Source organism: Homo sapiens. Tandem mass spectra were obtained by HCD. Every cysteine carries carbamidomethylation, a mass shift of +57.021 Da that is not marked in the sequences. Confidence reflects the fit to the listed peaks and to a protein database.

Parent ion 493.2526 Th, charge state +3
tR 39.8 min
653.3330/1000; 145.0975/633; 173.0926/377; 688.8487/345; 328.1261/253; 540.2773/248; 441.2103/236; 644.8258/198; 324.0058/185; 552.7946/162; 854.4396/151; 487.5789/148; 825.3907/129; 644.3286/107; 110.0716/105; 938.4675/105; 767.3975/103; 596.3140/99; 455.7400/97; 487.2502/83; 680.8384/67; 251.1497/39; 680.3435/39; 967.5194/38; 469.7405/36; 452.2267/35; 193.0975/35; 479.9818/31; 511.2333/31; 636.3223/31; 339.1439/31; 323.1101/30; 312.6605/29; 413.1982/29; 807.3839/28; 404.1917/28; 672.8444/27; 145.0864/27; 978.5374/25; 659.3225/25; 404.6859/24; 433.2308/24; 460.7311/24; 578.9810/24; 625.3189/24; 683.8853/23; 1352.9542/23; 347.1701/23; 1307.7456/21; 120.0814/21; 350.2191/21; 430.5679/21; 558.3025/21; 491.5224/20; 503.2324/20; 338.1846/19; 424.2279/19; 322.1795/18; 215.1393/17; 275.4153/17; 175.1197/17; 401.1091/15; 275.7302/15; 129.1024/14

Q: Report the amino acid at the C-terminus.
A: It is aspartate (D).

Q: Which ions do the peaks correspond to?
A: 110.07 = imm H; 145.10 = a2; 173.09 = b2; 251.15 = HL internal; 312.66 = b6++; 328.13 = y3; 338.18 = SHL internal; 339.14 = NSH internal; 347.17 = b7-H2O++; 350.22 = VLH internal; 404.19 = b8-H2O++; 404.69 = b8-NH3++; 413.20 = b8++; 441.21 = y4; 452.23 = NSHL internal; 460.73 = b9-H2O++; 469.74 = b9++; 487.25 = prec-H2O+++; 487.58 = prec-NH3+++; 511.23 = b5; 540.28 = y5; 552.79 = y10++; 596.31 = y11++; 644.33 = y12-H2O++; 644.83 = y12-NH3++; 653.33 = y12++; 672.84 = b13++; 680.34 = y13-NH3++; 688.85 = y13++; 767.40 = y7; 807.38 = b8-H2O; 825.39 = b8; 854.44 = y8; 938.47 = b9; 967.52 = y9

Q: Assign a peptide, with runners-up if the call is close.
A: TANSHLSNLVLHGD
Est. probability: 99%

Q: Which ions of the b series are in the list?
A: b2, b5, b6, b8, b9 and b13.

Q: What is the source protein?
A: Ubiquitin carboxyl-terminal hydrolase 16 (USP16, Q9Y5T5), residues 767 to 780.